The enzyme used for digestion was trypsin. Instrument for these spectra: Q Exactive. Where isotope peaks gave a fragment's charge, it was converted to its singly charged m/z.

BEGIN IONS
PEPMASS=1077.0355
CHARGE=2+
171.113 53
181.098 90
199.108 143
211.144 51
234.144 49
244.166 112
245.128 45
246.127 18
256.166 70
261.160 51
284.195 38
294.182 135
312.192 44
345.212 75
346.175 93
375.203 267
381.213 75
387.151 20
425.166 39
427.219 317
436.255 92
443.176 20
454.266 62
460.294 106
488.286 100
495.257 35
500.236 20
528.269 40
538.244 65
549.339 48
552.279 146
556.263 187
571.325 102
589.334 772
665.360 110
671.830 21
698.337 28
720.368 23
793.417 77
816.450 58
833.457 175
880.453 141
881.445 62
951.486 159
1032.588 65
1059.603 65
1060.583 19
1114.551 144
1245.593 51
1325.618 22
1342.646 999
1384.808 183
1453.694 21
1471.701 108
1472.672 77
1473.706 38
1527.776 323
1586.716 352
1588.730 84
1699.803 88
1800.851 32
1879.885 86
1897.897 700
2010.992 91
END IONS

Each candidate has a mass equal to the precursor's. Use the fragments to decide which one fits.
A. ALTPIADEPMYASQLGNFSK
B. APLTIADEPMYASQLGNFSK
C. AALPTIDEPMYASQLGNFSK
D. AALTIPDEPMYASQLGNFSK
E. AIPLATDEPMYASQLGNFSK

Result: C, AALPTIDEPMYASQLGNFSK.

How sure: almost certain
Ion assignments:
234.144  y2
381.213  y3
495.257  y4
552.279  y5
665.360  y6
793.417  y7
880.453  y8
951.486  y9
1114.551  y10
1245.593  y11
1342.646  y12
671.830  y12++
1471.701  y13
1586.716  y14
1699.803  y15
1800.851  y16
1897.897  y17
2010.992  y18
256.166  b3
454.266  b5
1325.618  y12-NH3
1453.694  y13-H2O
1879.885  y17-H2O
436.255  b5-H2O
549.339  b6-H2O
171.113  internal-LG
181.098  internal-PT-H2O
199.108  internal-PT
211.144  internal-LP
294.182  internal-LPT-H2O
312.192  internal-LPT
427.219  internal-PTID
556.263  internal-PTIDE